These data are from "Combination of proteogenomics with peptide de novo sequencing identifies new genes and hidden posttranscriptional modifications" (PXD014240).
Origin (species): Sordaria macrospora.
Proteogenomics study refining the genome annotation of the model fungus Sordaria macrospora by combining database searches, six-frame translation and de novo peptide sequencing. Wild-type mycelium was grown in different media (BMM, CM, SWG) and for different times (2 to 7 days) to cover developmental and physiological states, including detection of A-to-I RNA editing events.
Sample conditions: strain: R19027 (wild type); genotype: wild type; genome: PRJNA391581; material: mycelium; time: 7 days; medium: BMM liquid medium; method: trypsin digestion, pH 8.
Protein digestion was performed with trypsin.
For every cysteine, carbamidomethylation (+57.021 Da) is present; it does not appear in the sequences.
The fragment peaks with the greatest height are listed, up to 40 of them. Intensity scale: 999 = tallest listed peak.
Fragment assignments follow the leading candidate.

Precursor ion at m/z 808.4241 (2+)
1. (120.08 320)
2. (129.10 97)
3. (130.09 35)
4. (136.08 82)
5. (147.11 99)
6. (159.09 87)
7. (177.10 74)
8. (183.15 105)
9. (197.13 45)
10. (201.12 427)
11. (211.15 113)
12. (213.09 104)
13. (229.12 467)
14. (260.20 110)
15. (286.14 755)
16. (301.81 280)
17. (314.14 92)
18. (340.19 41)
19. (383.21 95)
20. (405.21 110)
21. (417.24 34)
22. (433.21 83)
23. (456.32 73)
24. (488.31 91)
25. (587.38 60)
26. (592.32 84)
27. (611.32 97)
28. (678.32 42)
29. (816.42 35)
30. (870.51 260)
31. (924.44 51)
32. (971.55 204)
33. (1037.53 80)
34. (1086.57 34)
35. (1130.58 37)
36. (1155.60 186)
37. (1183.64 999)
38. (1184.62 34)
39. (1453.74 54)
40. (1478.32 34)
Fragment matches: y1-H2O (129.10) | y1-NH3 (130.09) | y1 (147.11) | imm W (159.09) | a2 (201.12) | int. PD (213.09) | b2 (229.12) | y2 (260.20) | b3 (286.14) | int. PDT (314.14) | int. PWV (383.21) | a4 (405.21) | b4 (433.21) | y4 (488.31) | y5 (587.38) | y10²⁺ (592.32) | int. PWVLD (611.32) | y7 (870.51) | y8 (971.55) | y9 (1086.57) | y10 (1183.64)
Proposed sequence: DLGFPDTPWVLDLK
Probability correct: 0.99
Other contenders: none found
Precursor error: +2.7 ppm
Intensity explained: 72%
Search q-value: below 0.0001
From protein: L-2,4-diaminobutyrate decarboxylase (SMACR_03218, A0A8S9A2H7)
Protein's organism: Sordaria macrospora
Order not shown by the fragments: D1-L2, P8-W9, L11-D12